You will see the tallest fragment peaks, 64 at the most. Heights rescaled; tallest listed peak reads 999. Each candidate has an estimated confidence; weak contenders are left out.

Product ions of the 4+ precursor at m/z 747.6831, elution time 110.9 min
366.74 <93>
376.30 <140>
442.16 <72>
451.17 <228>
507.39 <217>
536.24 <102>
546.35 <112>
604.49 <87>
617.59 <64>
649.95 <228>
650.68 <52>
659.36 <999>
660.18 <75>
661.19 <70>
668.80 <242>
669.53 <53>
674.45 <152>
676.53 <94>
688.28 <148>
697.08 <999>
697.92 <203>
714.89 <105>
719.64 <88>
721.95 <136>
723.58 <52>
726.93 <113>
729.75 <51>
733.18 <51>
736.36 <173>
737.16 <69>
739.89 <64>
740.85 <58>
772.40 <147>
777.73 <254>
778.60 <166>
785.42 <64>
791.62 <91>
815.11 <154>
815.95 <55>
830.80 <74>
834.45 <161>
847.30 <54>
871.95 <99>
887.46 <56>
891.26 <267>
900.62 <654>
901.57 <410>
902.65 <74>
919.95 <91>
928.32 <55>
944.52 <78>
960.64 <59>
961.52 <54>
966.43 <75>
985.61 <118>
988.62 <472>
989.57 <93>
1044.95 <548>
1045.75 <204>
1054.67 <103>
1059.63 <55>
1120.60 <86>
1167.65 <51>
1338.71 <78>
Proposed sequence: (+229.16)-VQADQVDVK(+229.16)LPEGHLPEGAGLK(+229.16)
Confidence: confident
Modifications: a TMT 6/10/11-plex tag on the N-terminus, a TMT 6/10/11-plex tag on K9 and a TMT 6/10/11-plex tag on K22; Theoretical neutral mass: 2986.7060 Da; Share of listed intensity explained: 56%; Bonds covered: 12 of 21; From protein: Protein AHNAK2 (AHNAK2, Q8IVF2); Residues: 1057-1078; Organism: Homo sapiens
Fragment ions:
ion	m/z
y1	376.30
y7++	451.17
y8++	507.39
y3	546.35
y10++	604.49
y4	617.59
b14+++	659.36
y11++ or y15+++	668.80
y5	674.45
b15+++	697.08
y17+++	739.89
b17+++	772.40
b19+++ or y19-H2O+++	815.11
y21+++	887.46
b12++	891.26
y7	900.62
y7 isotope	901.57
b13++	919.95
b7	985.61
b15++	1044.95
y16++	1059.63

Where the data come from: The sample under study is from Homo sapiens. Digestion was done with trypsin. Mass spectrometer Orbitrap Fusion, fragmentation CID. Low-resolution MS/MS; allow 0.5 m/z on fragment masses.